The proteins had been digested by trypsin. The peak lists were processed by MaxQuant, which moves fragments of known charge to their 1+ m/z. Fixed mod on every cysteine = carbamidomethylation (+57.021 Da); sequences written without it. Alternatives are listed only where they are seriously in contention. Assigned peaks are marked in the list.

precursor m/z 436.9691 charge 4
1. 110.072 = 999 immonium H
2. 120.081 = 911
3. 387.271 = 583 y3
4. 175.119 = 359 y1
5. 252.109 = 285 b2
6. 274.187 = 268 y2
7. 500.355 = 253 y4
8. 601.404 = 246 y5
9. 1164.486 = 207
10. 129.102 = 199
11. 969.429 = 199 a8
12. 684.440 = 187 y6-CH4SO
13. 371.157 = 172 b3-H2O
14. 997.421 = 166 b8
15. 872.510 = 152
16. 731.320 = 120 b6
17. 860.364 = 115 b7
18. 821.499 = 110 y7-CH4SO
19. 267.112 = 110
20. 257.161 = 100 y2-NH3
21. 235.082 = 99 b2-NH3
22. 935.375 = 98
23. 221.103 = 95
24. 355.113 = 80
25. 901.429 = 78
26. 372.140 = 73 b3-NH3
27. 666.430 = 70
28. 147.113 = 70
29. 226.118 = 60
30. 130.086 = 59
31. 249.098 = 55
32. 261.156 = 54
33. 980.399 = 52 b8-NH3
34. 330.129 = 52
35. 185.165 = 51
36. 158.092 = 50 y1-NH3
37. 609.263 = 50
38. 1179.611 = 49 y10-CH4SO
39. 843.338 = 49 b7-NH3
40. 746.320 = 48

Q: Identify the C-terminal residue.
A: Arginine, written R.

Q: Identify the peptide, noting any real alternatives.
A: NHHINDEHM(+15.99)TIIVR [99%]

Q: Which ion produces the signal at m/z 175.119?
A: m/z 175.119 is identified as y1, representing the last residue (R), charge 1+.

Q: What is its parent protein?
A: BCL2-associated athanogene 6 (LOC118268583, A0A9R0D3S9, Spodoptera frugiperda), residues 815 to 828; the same sequence is also encoded elsewhere (other genes: 1).

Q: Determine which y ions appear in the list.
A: y1, y2, y3, y4 and y5.

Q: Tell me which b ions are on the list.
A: b2, b6, b7 and b8.